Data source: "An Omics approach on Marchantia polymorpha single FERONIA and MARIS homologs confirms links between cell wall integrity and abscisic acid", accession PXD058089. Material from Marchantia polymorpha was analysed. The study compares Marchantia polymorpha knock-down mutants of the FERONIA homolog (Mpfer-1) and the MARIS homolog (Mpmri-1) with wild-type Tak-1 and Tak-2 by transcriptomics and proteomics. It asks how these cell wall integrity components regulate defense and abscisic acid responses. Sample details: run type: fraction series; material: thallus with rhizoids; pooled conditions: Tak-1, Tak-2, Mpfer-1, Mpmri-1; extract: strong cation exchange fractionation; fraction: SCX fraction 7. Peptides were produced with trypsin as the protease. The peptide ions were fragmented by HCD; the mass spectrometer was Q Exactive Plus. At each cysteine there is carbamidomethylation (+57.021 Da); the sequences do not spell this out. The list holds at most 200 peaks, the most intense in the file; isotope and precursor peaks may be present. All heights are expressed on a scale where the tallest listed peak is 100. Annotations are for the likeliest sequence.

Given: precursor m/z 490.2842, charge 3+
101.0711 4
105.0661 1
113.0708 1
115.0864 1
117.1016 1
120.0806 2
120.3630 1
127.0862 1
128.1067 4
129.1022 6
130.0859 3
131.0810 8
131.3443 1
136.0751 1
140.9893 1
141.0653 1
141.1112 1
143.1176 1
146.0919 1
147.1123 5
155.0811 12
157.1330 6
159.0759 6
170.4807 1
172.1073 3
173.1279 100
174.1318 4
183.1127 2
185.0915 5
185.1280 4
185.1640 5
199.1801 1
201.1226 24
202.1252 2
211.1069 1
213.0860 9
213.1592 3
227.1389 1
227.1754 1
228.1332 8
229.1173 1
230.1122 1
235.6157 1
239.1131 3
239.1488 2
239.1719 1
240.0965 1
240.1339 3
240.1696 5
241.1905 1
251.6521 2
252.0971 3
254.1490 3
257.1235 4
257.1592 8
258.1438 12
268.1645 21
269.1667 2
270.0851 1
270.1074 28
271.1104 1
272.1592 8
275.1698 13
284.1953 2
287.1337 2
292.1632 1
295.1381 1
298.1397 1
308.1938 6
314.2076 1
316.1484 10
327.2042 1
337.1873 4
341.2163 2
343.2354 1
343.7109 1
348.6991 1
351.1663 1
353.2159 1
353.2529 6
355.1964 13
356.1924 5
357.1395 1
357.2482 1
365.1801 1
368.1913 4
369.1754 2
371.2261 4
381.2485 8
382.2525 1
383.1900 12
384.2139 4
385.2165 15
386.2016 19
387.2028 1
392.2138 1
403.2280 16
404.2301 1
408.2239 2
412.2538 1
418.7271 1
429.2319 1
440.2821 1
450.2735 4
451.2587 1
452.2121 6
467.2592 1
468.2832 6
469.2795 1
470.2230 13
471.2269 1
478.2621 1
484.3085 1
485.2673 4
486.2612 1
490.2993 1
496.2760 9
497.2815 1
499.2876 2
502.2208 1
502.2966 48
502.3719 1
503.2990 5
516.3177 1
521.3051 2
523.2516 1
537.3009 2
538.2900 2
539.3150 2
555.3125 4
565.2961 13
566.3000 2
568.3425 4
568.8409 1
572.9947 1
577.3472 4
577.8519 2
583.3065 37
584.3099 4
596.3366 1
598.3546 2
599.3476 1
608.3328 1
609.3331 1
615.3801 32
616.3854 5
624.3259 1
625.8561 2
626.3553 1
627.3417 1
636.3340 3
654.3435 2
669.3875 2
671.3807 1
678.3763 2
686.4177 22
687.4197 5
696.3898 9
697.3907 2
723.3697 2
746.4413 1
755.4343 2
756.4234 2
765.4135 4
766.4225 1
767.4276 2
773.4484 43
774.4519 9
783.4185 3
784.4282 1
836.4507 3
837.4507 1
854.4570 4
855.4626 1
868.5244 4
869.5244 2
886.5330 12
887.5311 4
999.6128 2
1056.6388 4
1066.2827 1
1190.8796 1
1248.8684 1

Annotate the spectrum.
147.1123: y1 | 275.1698: y2 | 403.2280: y3 | 502.2966: y4 | 251.6521: y4^2 | 615.3801: y5 | 308.1938: y5^2 | 686.4177: y6 | 343.7109: y6^2 | 773.4484: y7 | 886.5330: y8 | 999.6128: y9 | 1056.6388: y10 | 577.3472: y11^2 | 201.1226: b2 | 316.1484: b3 | 470.2230: b5 | 583.3065: b6 | 696.3898: b7 | 783.4185: b8 | 854.4570: b9 | 129.1022: y1-H2O | 130.0859: y1-NH3 | 257.1592: y2-H2O | 258.1438: y2-NH3 | 385.2165: y3-H2O | 386.2016: y3-NH3 | 485.2673: y4-NH3 | 598.3546: y5-NH3 | 669.3875: y6-NH3 | 755.4343: y7-H2O | 756.4234: y7-NH3 | 868.5244: y8-H2O | 568.3425: y11-H2O^2 | 625.8561: y12-H2O^2 | 183.1127: b2-H2O | 298.1397: b3-H2O | 452.2121: b5-H2O | 565.2961: b6-H2O | 678.3763: b7-H2O | 765.4135: b8-H2O | 836.4507: b9-H2O | 173.1279: a2 | 555.3125: a6 | 127.0862: internal PG-CO | 131.0810: internal SA-CO | 141.0653: internal SA-H2O | 155.0811: internal PG | 157.1330: internal AI-CO | 159.0759: internal SA | 185.0915: internal DP-CO | 185.1280: internal AI | 185.1640: internal IV-CO | 199.1801: internal LL-CO | 213.0860: internal DP | 213.1592: internal IV | 227.1754: internal LL | 228.1332: internal VQ | 229.1173: internal ID | 254.1490: internal LSA-H2O | 257.1235: internal QQ | 268.1645: internal PGL | 270.1074: internal DPG | 272.1592: internal LSA | 284.1953: internal GLL | 314.2076: internal LLS | 341.2163: internal IVQ | 356.1924: internal VQQ | 371.2261: internal GLLS | 381.2485: internal PGLL | 383.1900: internal IDPG | 412.2538: internal AIVQ | 468.2832: internal PGLLS | 539.3150: internal PGLLSA | 101.0711: imm Q | 174.1318: a2 isotope | 202.1252: b2 isotope | 269.1667: internal PGL isotope | 271.1104: internal DPG isotope | 382.2525: internal PGLL isotope | 387.2028: y3-NH3 isotope | 404.2301: y3 isotope | 471.2269: b5 isotope | 503.2990: y4 isotope | 566.3000: b6-H2O isotope | 568.8409: y11-H2O^2 isotope | 577.8519: y11^2 isotope | 584.3099: b6 isotope | 616.3854: y5 isotope | 626.3553: y12-H2O^2 isotope | 687.4197: y6 isotope | 697.3907: b7 isotope | 766.4225: b8-H2O isotope | 774.4519: y7 isotope | 784.4282: b8 isotope | 837.4507: b9-H2O isotope | 855.4626: b9 isotope | 869.5244: y8-H2O isotope | 887.5311: y8 isotope

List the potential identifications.
1) SIDPGLLSAIVQQK (99%)

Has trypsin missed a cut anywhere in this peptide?
No site was missed.

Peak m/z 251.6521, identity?
You are looking at y4^2 at m/z 251.6521, which corresponds to the last 4 residues (VQQK), charge 2+.